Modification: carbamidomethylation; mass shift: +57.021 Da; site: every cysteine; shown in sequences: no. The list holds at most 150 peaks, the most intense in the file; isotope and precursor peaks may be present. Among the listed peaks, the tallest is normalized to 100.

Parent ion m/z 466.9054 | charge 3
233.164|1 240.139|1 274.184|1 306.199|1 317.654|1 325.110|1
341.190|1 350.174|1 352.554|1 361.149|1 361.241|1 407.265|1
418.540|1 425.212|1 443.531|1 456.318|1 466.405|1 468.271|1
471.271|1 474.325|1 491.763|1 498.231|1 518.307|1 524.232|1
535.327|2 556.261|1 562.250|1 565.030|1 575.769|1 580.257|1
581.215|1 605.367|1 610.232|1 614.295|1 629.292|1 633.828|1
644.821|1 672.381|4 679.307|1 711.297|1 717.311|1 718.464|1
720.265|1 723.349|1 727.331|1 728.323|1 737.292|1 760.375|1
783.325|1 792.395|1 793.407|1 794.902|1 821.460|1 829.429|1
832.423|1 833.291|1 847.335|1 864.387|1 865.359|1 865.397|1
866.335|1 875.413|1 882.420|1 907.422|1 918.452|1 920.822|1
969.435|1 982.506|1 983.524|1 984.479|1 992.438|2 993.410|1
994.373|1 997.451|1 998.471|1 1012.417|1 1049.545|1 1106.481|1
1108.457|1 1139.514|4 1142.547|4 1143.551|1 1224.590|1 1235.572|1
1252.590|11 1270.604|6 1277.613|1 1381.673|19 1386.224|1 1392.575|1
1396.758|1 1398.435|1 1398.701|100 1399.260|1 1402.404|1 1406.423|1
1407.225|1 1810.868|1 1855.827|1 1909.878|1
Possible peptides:
* KQCYFHQFLK - 0.99
Mods: only the fixed ones
Formula: C66H95N17O15S
Matched intensity: 77%
Backbone bonds with an ion: 9 of 9
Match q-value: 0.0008
Observed mass: 1397.694 Da
Identified fragments: 407.27 -> y3, 535.33 -> y4, 672.38 -> y5, 982.51 -> y7, 491.76 -> y7++, 1142.55 -> y8, 1270.60 -> y9, 580.26 -> b4, 727.33 -> b5, 864.39 -> b6, 992.44 -> b7, 1139.51 -> b8, 1252.59 -> b9, 518.31 -> y4-NH3, 240.14 -> b2-NH3, 562.25 -> b4-H2O, 1235.57 -> b9-NH3, 1398.70 -> precursor, 1143.55 -> y8 iso1

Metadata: The sample was sourced from Mus musculus. Experimental condition: material: kidney. The sample was digested using trypsin. Analysis was carried out on timsTOF Pro. The peak lists were processed by MaxQuant, which moves fragments of known charge to their 1+ m/z.